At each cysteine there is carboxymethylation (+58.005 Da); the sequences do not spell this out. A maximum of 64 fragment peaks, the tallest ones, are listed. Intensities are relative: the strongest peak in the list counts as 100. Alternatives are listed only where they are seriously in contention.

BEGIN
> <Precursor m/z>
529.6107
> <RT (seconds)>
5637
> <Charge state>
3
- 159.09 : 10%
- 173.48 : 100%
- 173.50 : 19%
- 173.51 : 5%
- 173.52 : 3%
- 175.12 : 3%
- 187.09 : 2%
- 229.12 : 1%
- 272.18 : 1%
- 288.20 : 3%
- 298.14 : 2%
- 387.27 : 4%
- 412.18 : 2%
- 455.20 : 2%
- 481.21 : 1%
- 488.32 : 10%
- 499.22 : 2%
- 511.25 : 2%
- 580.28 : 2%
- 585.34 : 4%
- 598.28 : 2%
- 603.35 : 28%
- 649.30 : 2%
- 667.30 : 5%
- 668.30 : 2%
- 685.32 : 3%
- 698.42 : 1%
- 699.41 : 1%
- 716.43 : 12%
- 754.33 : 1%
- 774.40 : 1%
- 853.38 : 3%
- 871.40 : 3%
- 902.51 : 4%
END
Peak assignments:
175.12 → y1 +R
288.20 → y2 +I
387.27 → y3 +V
488.32 → y4 +T
603.35 → y5 +D
716.43 → y6 +L
902.51 → y7 +W
511.25 → b5
598.28 → b6 +S
685.32 → b7 +S
871.40 → b8 +W
585.34 → y5-H2O
698.42 → y6-H2O
699.41 → y6-NH3
580.28 → b6-H2O
667.30 → b7-H2O
853.38 → b8-H2O
229.12 → LD internal
298.14 → PEA internal
412.18 → PEAN internal
499.22 → PEANS internal
159.09 → imm W
Possible peptides: {"VPEANSSWLDTVIR": "confident"}
Mods: none | Explained intensity: 43% | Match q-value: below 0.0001 | Measured neutral mass: 1585.810 Da | Residues the ladder does not order: V1-N5

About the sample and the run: organism=Sus scrofa. The sample: material: vocal fold; treatment: decellularized. The proteins were cleaved with trypsin. Spectrometer: Orbitrap Fusion.